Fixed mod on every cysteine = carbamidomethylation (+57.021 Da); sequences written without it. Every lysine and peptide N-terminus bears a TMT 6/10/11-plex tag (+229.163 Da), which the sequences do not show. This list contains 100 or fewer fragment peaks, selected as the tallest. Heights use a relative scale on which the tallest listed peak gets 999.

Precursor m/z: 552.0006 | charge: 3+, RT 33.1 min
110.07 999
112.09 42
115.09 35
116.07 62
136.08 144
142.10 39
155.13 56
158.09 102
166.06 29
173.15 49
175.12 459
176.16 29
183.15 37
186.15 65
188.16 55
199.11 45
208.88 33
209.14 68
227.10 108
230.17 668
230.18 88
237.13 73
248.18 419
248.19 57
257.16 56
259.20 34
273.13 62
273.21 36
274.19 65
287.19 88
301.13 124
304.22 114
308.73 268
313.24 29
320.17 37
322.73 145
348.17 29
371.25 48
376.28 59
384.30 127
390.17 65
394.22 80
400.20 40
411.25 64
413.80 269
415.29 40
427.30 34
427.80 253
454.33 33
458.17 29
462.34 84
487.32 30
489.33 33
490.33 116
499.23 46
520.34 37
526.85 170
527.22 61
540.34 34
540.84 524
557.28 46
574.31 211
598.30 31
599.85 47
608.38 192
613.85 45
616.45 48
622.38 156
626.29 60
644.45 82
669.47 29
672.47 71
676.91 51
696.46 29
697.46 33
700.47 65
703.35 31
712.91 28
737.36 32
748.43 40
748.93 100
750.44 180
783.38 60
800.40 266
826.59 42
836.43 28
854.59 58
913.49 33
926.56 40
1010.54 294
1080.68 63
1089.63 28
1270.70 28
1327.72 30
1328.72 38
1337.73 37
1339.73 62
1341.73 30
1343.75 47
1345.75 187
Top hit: GKPLPEYHVR (prob. 99%)
Molecular formula: C71[13C]8H126N18[15N]2O18
Theoretical neutral mass: 1652.9768 Da
Intensity explained: 58%
Bonds covered: 9 of 9
Protein match: DNA-dependent protein kinase catalytic subunit (PRKDC, P78527)
Residues: 3709-3718
Protein's organism: Homo sapiens
Annotated peaks: 110.07 imm(H), 112.09 imm(R-17), 136.08 imm(Y), 158.09 y1-17, 175.12 y1, 199.11 int(PE-28), 209.14 int(HV-28), 227.10 int(PE), 230.17 cleaved tag, 237.13 int(HV), 257.16 y2-17, 259.20 a1, 273.13 int(YH-28), 274.19 y2, 287.19 b1, 301.13 int(YH), 322.73 b2^2, 371.25 b3^2, 390.17 int(PEY), 394.22 y3-17, 400.20 int(YHV), 411.25 y3, 427.80 b4^2, 527.22 int(PEYH), 540.84 b6^2, 557.28 y4-17, 574.31 y4, 616.45 a2, 622.38 b7^2, 626.29 int(PEYHV), 644.45 b2, 703.35 y5, 737.36 int(PLPEYH), 783.38 y6-17, 800.40 y6, 826.59 a4, 854.59 b4, 913.49 y7, 1010.54 y8, 1080.68 b6

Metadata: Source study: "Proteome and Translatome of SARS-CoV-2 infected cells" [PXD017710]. Source organism: Homo sapiens. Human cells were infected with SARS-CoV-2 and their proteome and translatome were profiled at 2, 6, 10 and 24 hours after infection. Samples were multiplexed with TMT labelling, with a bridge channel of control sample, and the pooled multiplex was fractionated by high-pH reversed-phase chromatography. Recorded for this sample: run type: fraction series; material: cells; fraction: 5. Digestion enzyme: trypsin. Instrument: Q Exactive HF, HCD.